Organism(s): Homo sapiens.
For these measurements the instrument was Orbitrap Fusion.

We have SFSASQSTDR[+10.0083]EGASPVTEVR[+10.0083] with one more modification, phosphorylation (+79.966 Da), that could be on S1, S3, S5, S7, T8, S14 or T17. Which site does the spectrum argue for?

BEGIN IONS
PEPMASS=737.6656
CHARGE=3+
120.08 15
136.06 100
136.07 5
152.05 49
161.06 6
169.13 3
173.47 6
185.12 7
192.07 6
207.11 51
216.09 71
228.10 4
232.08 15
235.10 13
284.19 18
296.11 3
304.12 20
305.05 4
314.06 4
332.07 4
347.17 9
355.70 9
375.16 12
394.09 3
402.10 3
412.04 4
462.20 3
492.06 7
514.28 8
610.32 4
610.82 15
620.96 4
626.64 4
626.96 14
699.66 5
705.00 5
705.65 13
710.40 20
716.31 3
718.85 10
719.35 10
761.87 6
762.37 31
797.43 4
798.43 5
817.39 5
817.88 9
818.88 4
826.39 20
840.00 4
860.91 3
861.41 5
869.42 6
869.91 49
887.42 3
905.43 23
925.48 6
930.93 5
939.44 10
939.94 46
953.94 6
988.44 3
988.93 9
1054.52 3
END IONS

Assigned site S3: SFS[+79.9663]ASQSTDR[+10.0083]EGASPVTEVR[+10.0083]. Ion evidence (b(2) at 235.10 and y(18)²⁺ at 988.93) fits S3, not S1. The signal assigned to b(3) at 402.10, y(16)²⁺ at 869.91 and y(17)²⁺ at 905.43 is compatible with S3 and not with S5. Evidence: y(14)²⁺ at 762.37, y(16)²⁺ at 869.91 and y(17)²⁺ at 905.43. Fits S3. Does not fit S7.

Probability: 0.98
Fragment annotation:
immonium F: 120.08
y(1): 185.12
a(2): 207.11
b(2): 235.10
y(2): 284.19
b(3)-H3PO4: 304.12
y(6)²⁺: 355.70
b(4)-H3PO4: 375.16
b(3): 402.10
b(5)-H3PO4: 462.20
y(4): 514.28
y(11)²⁺: 610.82
prec-H3PO4³⁺: 705.00
y(6): 710.40
y(13)²⁺: 718.85
y(13)²⁺ iso1: 719.35
y(14)²⁺: 762.37
y(7): 797.43
y(15)-H2O²⁺: 817.39
y(15)-NH3²⁺: 817.88
y(15)²⁺: 826.39
y(16)-H2O²⁺: 860.91
y(16)-NH3²⁺: 861.41
y(16)²⁺: 869.91
y(17)²⁺: 905.43
y(9): 925.48
y(18)-H3PO4²⁺: 939.94
y(18)²⁺: 988.93
y(10): 1054.52